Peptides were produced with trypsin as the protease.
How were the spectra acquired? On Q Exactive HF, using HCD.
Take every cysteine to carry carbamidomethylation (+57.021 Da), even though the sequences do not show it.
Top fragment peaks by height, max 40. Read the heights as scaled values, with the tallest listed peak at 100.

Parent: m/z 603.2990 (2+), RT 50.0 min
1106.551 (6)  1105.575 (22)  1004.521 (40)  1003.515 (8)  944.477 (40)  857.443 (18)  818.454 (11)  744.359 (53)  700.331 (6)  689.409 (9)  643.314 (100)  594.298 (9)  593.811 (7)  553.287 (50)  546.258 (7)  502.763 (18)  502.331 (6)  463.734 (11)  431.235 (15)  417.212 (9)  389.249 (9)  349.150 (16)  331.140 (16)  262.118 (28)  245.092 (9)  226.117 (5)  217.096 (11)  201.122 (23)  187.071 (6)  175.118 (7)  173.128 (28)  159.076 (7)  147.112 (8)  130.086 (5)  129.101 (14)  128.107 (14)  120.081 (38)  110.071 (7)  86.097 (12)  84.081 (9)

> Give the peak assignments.
175.12: y1+ +R; 431.24: y3+ +QQ; 546.26: y4+ +D; 643.31: y5+ +P; 744.36: y6+ +T; 857.44: y7+ +L; 944.48: y8+ +S; 262.12: b2+ +FN; 349.15: b3+ +S; 463.73: y8-H2O++; 245.09: b2-NH3+; 331.14: b3-H2O+; 173.13: int. SL-CO; 201.12: int. SL; 86.10: imm L/I; 120.08: imm F

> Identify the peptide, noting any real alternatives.
FNSLTPDQQR
Conf.: confident

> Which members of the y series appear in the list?
y1, y3, y4, y5, y6, y7 and y8.

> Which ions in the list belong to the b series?
b2 and b3.

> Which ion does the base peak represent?
The annotation at m/z 643.314 is y5+, which stands for the last 5 residues (PDQQR), charge 1+.